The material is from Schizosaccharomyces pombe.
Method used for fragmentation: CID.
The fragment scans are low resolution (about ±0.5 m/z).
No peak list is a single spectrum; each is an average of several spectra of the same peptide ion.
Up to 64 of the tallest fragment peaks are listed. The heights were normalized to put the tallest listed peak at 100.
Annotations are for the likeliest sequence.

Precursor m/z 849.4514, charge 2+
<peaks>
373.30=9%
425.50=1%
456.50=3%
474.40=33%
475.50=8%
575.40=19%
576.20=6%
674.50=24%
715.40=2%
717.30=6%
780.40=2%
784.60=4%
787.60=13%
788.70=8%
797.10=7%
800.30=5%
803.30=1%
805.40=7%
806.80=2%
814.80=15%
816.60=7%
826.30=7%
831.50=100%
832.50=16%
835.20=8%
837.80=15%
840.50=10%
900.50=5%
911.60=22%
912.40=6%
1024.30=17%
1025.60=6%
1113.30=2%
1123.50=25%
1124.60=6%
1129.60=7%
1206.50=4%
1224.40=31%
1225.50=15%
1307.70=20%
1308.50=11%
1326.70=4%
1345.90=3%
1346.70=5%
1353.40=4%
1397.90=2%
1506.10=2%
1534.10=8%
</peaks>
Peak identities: y3 373.30, y4 474.40, y4 M+1 475.50, y5 575.40, y6 674.50, b7-H2O 780.40, y7 787.60, y7 M+1 788.70, prec-H2O²⁺ 840.50, y8 900.50, b8 911.60, b8 M+1 912.40, b10 1123.50, b10 M+1 1124.60, y10 1129.60, b11 1224.40, b11 M+1 1225.50, b12-H2O 1307.70, b12-H2O M+1 1308.50, y12 1345.90
Proposed sequence: Q(pyro)QISETQIIVTTPEK, probability 0.99
Modifications: cyclisation to pyroglutamate on Q1 | Explained intensity: 51% | Bond coverage: 8 of 14 | From protein: Pre-mRNA-splicing factor brr2 (brr2, Q9UT24) | Residues the ladder does not order: Q1-I3, S4-E5, T6-Q7, P13-K15